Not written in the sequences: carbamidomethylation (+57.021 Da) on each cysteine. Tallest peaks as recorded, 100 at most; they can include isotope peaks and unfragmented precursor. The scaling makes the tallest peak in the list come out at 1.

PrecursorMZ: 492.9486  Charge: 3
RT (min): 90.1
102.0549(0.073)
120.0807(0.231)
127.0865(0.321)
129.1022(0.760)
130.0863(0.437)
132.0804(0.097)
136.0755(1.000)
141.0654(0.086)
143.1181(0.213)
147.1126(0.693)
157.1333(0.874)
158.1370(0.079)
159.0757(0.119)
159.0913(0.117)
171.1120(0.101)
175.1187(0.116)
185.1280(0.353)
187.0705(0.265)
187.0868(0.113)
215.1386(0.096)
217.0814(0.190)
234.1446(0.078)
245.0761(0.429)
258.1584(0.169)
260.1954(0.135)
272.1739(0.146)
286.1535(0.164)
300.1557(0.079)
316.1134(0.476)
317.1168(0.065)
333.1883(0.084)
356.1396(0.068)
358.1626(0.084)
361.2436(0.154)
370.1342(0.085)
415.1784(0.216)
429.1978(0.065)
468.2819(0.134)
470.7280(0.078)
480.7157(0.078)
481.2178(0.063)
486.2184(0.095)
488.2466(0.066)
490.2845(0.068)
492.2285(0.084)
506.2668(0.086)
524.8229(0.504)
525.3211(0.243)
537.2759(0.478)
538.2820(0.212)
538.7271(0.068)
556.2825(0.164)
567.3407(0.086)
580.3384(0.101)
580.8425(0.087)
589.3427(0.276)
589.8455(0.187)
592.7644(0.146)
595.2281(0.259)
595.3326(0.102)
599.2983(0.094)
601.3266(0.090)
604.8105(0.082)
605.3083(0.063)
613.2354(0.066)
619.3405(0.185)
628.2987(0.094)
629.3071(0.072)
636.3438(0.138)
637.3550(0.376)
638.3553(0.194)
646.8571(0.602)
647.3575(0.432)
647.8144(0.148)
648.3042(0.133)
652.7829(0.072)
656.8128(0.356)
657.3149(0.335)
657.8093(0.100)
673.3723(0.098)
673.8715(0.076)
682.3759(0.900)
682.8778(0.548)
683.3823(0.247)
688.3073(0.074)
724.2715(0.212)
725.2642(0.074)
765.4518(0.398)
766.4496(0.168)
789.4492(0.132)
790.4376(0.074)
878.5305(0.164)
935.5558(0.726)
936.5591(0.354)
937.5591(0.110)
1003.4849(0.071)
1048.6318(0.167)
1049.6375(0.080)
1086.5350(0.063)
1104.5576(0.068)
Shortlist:
  LADELGIKFETIK, 0.99
Calculated monoisotopic mass: 1475.8235 Da
Source protein: Signal peptide peptidase (BATR1942_12500, A0ABM5M090)
Residues: 181-193
Stretches of unproven order: none
Fragment ions: y12^2+ (682.3759) | a2 (157.1333) | y1-H2O (129.1022) | y8 (935.5558) | y1 (147.1126) | y11^2+ (646.8571) | y12^2+ iso1 (682.8778) | y9^2+ (524.8229) | int ADE (316.1134) | y1-NH3 (130.0863) | y11^2+ iso1 (647.3575) | int DE (245.0761) | y6 (765.4518) | y5 (637.3550) | y8 iso1 (936.5591) | b2 (185.1280) | y10^2+ (589.3427) | int AD (187.0705) | y12^2+ iso2 (683.3823) | y9^2+ iso1 (525.3211) | immonium F (120.0807) | int DELG (415.1784) | int LG-CO (143.1181) | y5 iso1 (638.3553) | int DE-CO (217.0814) | y10^2+ iso1 (589.8455) | y5-H2O (619.3405) | y6 iso1 (766.4496) | y9 (1048.6318) | y7 (878.5305) | y3 (361.2436) | y2 (260.1954) | y8^2+ (468.2819) | int AD-CO (159.0757) | y8 iso2 (937.5591) | y10-H2O^2+ (580.3384) | int LG (171.1120) | y12-H2O^2+ (673.3723) | int TI (215.1386) | b6 (599.2983) | y10-H2O^2+ iso1 (580.8425) | int DEL (358.1626) | y9 iso1 (1049.6375) | a2 iso1 (158.1370) | b3 (300.1557) | y12-H2O^2+ iso1 (673.8715) | immonium E (102.0549) | y4 (490.2845) | int ADE iso1 (317.1168) | b4 (429.1978)

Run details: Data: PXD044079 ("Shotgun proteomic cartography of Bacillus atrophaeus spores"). Source organism: Bacillus atrophaeus ATCC 9372. Proteins were digested with trypsin. The data come from Q Exactive HF.